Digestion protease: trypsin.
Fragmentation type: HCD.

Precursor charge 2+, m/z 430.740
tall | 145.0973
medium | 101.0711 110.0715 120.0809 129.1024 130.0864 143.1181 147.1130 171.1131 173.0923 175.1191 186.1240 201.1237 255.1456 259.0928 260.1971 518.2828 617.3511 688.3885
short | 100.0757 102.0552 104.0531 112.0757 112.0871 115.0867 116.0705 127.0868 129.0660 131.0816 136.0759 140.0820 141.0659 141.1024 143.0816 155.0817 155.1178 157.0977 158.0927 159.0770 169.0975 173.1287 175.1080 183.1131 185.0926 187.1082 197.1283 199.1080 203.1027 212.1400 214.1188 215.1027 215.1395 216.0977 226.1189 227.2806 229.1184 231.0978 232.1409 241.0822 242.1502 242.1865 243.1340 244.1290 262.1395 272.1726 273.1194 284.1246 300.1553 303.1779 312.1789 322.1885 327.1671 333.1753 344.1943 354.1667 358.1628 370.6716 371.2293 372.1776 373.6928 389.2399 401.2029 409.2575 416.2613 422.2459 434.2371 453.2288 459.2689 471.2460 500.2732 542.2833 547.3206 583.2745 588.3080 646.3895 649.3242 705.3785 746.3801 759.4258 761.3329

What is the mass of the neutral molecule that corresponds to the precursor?
Computed: 859.465 Da. Method: (m/z − 1.00728) × 2.

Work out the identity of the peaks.
147.1130 y1 | 260.1971 y2 | 389.2399 y3 | 518.2828 y4 | 617.3511 y5 | 688.3885 y6 | 759.4258 y7 | 173.0923 b2 | 244.1290 b3 | 129.1024 y1-H2O | 130.0864 y1-NH3 | 242.1865 y2-H2O | 371.2293 y3-H2O | 500.2732 y4-H2O | 155.0817 b2-H2O | 226.1189 b3-H2O | 583.2745 b6-H2O | 145.0973 a2 | 115.0867 int(AA-CO) | 143.0816 int(AA) | 143.1181 int(AV-CO) | 171.1131 int(AV) | 201.1237 int(VE-CO) | 215.1395 int(EL-CO) | 229.1184 int(VE) | 231.0978 int(EE-CO) | 241.0822 int(EE-H2O) | 242.1502 int(AAV) | 243.1340 int(EL) | 259.0928 int(EE) | 300.1553 int(AVE) | 354.1667 int(EEL-H2O) | 358.1628 int(VEE) | 372.1776 int(EEL) | 471.2460 int(VEEL) | 102.0552 imm(E)

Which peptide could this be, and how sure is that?
- TAAVEELK [confident]

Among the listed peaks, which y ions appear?
y1, y2, y3, y4, y5, y6 and y7.

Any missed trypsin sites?
Zero missed sites.

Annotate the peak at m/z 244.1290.
The ion at m/z 244.1290 is b3, corresponding to the first 3 residues (TAA), charge 1+.

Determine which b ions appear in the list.
b2 and b3.